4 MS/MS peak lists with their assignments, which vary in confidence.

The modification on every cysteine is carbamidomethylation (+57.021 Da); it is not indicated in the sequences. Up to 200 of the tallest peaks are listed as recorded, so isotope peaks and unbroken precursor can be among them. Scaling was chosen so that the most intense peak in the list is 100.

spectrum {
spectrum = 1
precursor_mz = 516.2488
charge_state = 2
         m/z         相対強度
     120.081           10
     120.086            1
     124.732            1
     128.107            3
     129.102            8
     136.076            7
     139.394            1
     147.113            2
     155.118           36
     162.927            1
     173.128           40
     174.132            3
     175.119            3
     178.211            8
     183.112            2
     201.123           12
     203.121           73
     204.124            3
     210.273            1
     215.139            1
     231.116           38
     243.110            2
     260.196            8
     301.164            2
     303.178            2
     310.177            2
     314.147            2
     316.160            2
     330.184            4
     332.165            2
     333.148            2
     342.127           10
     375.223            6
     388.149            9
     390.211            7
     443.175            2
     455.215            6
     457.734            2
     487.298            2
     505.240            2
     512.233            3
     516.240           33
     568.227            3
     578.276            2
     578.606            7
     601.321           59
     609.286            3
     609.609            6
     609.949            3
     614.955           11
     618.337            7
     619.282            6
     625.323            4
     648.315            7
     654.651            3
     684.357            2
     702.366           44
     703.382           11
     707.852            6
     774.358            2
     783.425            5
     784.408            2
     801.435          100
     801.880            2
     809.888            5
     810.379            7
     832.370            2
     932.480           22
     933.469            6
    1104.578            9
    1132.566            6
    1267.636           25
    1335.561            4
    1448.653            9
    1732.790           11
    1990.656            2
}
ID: unidentified

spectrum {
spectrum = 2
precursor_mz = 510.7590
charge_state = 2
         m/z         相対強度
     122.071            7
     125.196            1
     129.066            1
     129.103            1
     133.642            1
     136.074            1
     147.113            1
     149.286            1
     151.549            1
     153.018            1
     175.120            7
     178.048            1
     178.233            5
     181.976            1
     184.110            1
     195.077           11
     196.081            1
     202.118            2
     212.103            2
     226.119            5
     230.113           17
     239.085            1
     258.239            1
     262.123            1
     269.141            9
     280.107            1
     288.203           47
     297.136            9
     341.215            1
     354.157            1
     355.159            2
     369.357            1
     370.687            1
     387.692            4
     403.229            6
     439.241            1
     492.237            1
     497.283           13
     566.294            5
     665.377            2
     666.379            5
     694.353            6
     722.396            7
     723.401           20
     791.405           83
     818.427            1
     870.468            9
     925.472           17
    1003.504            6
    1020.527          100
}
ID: no peptide assigned

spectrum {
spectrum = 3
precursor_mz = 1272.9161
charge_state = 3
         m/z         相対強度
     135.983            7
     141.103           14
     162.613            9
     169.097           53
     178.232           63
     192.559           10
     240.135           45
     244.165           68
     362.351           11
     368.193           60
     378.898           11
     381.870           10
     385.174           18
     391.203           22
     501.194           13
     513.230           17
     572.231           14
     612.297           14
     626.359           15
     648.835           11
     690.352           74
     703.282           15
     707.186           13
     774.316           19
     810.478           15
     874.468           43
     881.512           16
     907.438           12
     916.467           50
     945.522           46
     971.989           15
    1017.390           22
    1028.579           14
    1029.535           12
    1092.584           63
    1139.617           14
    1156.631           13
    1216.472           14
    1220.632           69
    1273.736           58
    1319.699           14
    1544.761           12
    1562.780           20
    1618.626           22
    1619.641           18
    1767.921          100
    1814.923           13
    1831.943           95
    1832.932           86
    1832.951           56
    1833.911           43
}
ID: AMAGGDEAAGGEAGADSAEPAAQPATDQVQFAALGELM[Oxidation]PK, probability 0.90
Error: +0.3 ppm; Protein's organism: Trichoplusia ni; Residues whose order the peaks leave open: A1-A8, G10-E12, A13-A15, D16-E19, P20-Q23, P24-T26, D27-Q28, A33-L34, G35-L37, P39-K40
Peak identities: y(17)-CH4SO 1767.921, y(17) 1831.943, y(17) iso1 1832.932, y(6) 690.352, y(11) 1220.632, y(2) 244.165, y(10) 1092.584, int. PAAQ 368.193, y(17) iso1 1832.951, int. PA 169.097, y(17)^2 916.467, y(9) 945.522, int. PAA 240.135, y(8) 874.468, b(12) 1017.390, y(3) 391.203, b(19) 1618.626, y(14) 1562.780, b(9) 774.316, b(19) iso1 1619.641, int. SAEP 385.174, int. PATDQ 513.230, y(9)-CH4SO 881.512, b(8) 703.282, y(18)-NH3^2 971.989, int. PA-CO 141.103, int. PATDQV 612.297, y(12) 1319.699, b(15) 1216.472, y(10)-CH4SO 1028.579, y(17)-NH3 1814.923, y(11)-CH4SO 1156.631, y(14)-H2O 1544.761

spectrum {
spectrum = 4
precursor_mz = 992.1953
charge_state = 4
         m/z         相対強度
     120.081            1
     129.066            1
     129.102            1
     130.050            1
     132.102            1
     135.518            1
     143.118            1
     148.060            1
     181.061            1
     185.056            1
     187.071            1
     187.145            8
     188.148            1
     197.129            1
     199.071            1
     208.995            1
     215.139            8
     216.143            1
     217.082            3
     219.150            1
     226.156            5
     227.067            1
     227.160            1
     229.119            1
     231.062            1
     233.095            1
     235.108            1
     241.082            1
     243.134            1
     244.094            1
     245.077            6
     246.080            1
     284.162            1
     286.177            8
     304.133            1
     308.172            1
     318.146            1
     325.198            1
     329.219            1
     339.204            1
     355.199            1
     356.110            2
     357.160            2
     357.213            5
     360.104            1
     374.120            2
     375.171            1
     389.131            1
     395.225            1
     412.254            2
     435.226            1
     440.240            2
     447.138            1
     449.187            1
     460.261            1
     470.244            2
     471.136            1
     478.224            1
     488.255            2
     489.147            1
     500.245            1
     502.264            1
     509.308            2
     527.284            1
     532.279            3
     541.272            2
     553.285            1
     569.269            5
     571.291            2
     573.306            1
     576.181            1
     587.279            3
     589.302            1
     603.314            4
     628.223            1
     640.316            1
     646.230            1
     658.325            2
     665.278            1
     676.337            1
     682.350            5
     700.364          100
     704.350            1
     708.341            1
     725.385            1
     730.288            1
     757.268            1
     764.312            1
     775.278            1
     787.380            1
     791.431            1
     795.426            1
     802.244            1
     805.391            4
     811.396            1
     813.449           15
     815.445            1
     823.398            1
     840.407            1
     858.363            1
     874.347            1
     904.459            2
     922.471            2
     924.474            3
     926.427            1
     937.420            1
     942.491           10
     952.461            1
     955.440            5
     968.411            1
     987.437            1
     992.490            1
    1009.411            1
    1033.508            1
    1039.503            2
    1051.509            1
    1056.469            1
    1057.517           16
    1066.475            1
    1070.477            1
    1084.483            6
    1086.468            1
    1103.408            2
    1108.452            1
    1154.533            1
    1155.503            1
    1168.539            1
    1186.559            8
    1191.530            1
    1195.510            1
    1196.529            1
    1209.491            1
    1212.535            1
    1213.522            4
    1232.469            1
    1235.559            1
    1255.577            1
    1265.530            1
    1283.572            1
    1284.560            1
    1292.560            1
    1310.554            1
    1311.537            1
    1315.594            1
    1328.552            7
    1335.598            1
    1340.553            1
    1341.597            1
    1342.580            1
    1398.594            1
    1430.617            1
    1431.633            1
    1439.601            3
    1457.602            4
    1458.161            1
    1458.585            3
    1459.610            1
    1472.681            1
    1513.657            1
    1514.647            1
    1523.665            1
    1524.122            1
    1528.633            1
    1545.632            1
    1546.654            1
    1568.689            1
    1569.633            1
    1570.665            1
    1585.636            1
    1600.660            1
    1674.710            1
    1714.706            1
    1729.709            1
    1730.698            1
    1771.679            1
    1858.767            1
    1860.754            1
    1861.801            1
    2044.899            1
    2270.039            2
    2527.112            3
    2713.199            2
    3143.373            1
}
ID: TLAAMTSFVESDGEGAEPKPSVSEDDEEDELPARDEL, probability 0.99
Error: -0.3 ppm; Protein's organism: Trichoplusia ni; Residues whose order the peaks leave open: T1-L2, S11-D12, G13-E14, A16-E17, P18-K19, P20-S23, E24-D25, R34-E36
Peak identities: y(6) 700.364, y(9) 1057.517, y(7) 813.449, y(8) 942.491, b(2) 215.139, a(2) 187.145, y(10) 1186.559, b(3) 286.177, int. ED 245.077, y(6)-H2O 682.350, b(4) 357.213, int. PK 226.156, int. PARDE 569.269, y(5) 603.314, b(8)-H2O 805.391, y(4) 532.279, y(8)-H2O 924.474, y(23) 2527.112, int. ES 217.082, y(20) 2270.039, int. DEE-H2O 356.110, b(9) 922.471, b(7)-H2O 658.325, b(9)-H2O 904.459, b(5) 488.255, b(6)-H2O 571.291, int. PKPSV 509.308, b(5)-H2O 470.244, int. KPSV 412.254, int. DEE 374.120, y(25) 2713.199, y(9)-H2O 1039.503, y(1) 132.102, b(8) 823.398, y(11) 1315.594, int. ED-H2O 227.067, int. AAMT 375.171, y(12) 1430.617, int. EDD 360.104, imm(F) 120.081, int. SEDD 447.138, y(14) 1674.710, b(10) 1051.509, b(4)-H2O 339.204, y(28)-H2O^2 1513.657, int. EDDE 489.147, y(10)-H2O 1168.539, y(29) 3143.373, y(7)-H2O 795.426, y(18) 2044.899, int. SF 235.108, int. PAR 325.198, a(4) 329.219, b(7) 676.337, a(5) 460.261, int. GEG 244.094, b(6) 589.302, int. MT 233.095, y(13)-NH3 1528.633, int. EPK 355.199, int. DD 231.062, int. AMT 304.133, b(10)-H2O 1033.508, int. ESDG 389.131, y(21)-NH3^2 1191.530, y(2)-H2O 243.134, int. PSV 284.162, int. TSFV 435.226, int. GE 187.071, int. ES-H2O 199.071, y(22)^2 1235.559, a(2) iso1 188.148, b(2)-H2O 197.129, y(23)-NH3^2 1255.577, int. PK iso1 227.160, int. GA 129.066, int. VE 229.119, b(2) iso1 216.143, int. ED iso1 246.080

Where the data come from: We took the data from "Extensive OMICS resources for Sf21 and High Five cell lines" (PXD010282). Species in the dataset: Spodoptera frugiperda and Trichoplusia ni. Protease used: trypsin. Where isotope peaks gave a fragment's charge, it was converted to its singly charged m/z.